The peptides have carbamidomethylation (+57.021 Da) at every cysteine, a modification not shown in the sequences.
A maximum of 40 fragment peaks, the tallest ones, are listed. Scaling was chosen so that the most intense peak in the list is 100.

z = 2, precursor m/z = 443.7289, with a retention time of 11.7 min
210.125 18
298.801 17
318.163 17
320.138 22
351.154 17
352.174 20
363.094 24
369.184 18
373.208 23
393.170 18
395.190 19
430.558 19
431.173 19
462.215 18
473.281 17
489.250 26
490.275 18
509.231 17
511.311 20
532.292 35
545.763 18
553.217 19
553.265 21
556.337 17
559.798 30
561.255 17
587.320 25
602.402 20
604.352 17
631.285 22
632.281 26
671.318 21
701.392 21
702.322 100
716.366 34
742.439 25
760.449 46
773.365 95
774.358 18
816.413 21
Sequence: IAAEEEPK
Match probability: 0.98
PTMs: none
Formula: C38H63N9O15
Residues whose order the peaks leave open: E6-K8
Matched peaks: 373.208 is y3 | 631.285 is y5 | 702.322 is y6 | 773.365 is y7

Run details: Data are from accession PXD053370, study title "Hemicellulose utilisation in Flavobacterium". Sample from Flavobacterium sp. F52. Experimental condition: strain: DSM2064 (UW101); material: whole cells; medium: minimal A medium with xyloglucan. Proteolysis was carried out with trypsin. Data were collected on Orbitrap Fusion.